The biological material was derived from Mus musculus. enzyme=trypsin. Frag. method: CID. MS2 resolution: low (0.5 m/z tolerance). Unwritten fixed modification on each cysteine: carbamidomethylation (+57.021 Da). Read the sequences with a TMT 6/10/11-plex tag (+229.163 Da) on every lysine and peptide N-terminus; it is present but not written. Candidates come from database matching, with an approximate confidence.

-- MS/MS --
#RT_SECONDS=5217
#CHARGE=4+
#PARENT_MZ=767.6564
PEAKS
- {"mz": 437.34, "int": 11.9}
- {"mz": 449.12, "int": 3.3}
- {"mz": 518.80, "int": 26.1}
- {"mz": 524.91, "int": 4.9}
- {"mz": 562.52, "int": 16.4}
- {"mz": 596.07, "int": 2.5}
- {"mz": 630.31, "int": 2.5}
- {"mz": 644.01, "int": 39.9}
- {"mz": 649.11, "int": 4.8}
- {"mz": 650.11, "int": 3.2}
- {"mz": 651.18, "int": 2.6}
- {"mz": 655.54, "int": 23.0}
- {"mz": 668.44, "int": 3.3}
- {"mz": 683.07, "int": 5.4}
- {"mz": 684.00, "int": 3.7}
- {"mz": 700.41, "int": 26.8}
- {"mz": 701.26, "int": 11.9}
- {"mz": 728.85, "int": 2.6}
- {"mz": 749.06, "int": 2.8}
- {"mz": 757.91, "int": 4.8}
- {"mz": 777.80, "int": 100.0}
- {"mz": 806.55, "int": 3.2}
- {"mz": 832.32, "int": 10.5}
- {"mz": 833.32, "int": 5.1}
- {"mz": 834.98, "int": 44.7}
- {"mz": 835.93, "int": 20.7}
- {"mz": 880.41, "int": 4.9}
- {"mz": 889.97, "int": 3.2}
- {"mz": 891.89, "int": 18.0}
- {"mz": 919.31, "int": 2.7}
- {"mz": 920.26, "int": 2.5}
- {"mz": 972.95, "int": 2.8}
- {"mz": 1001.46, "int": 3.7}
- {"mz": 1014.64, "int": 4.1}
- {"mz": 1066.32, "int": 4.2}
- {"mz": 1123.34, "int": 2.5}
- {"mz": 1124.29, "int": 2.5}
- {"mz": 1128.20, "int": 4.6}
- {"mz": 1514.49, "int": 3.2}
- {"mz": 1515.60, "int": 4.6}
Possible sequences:
1) STEATLSFGYLDPFPPEERPEVK: 90%
Mods: only the fixed ones | Chemical formula: C135[13C]8H217N29[15N]2O43 | Theoretical neutral mass: 3066.5956 Da | Precursor error: +0.3 ppm | Share of listed intensity explained: 76% | Source protein: Contactin-1 (Cntn1, P12960) | Taxon: Mus musculus | Measured neutral mass: 3066.596 Da | Order not shown by the fragments: S1-L6, P15-K23
Ion assignments: 518.80 y11+++, 562.52 b9++, 644.01 b10++, 649.11 y14+++, 655.54 y9++, 700.41 b11++, 728.85 y10++, 757.91 b12++, 777.80 y11++, 806.55 b13++, 832.32 b6, 833.32 b6 isotope, 834.98 y12++, 891.89 y13++, 919.31 b7, 972.95 y14++, 1001.46 y15++, 1123.34 b9, 1514.49 b12